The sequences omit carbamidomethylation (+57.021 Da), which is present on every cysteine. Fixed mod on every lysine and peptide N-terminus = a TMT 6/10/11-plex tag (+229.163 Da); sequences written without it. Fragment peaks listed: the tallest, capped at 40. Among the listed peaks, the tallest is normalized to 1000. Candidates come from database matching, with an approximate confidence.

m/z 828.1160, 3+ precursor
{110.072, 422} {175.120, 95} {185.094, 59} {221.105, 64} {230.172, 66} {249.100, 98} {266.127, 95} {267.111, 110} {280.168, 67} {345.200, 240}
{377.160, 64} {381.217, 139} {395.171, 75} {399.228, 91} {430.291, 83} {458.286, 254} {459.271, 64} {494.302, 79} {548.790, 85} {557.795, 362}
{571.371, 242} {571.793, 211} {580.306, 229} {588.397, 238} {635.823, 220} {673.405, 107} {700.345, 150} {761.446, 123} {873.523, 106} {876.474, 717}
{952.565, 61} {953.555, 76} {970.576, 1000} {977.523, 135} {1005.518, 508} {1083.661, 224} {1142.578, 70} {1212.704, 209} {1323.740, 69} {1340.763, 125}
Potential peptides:
1. DLLW[Trp->Kynurenin]DEHQELPSITILGNR (good, 90%)
Modifications: oxidation to kynurenine on W4; Formula: C107[13C]4H177N28[15N]O35; Mass error: +7.9 ppm; Share of listed intensity explained: 83%; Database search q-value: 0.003; Protein match: Precorrin-8X methylmutase CbiC/CobH (Dhaf_1303, B8G241); Position in protein: 172-190; Protein's organism: Desulfitobacterium hafniense
Identified fragments:
{110.072, 422}[H immonium] {175.120, 95}[y1] {185.094, 59}[internal PS] {221.105, 64}[n/a] {230.172, 66}[intact tag] {249.100, 98}[internal EH-H2O] {266.127, 95}[internal HQ] {267.111, 110}[internal EH] {280.168, 67}[n/a] {345.200, 240}[b1]
{377.160, 64}[internal EHQ-H2O] {381.217, 139}[n/a] {395.171, 75}[internal EHQ] {399.228, 91}[internal PSIT] {430.291, 83}[a2] {458.286, 254}[b2] {459.271, 64}[y4] {494.302, 79}[n/a] {548.790, 85}[n/a] {557.795, 362}[n/a]
{571.371, 242}[b3] {571.793, 211}[b7++] {580.306, 229}[n/a] {588.397, 238}[n/a] {635.823, 220}[b8++] {673.405, 107}[y6] {700.345, 150}[b9++] {761.446, 123}[b4] {873.523, 106}[y8] {876.474, 717}[b5]
{952.565, 61}[y9-H2O] {953.555, 76}[y9-NH3] {970.576, 1000}[y9] {977.523, 135}[a6] {1005.518, 508}[b6] {1083.661, 224}[y10] {1142.578, 70}[b7] {1212.704, 209}[y11] {1323.740, 69}[y12-NH3] {1340.763, 125}[y12]

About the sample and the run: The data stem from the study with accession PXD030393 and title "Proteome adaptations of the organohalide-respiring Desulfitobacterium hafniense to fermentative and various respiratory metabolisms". Taxonomy: Desulfitobacterium hafniense DCB-2. Recorded for this sample: strain: DCB-2; material: cells; extract: OFF-Gel peptide fraction; fraction: 01. Digestion was done with trypsin. MS instrument: Orbitrap Fusion Lumos | fragmentation: HCD.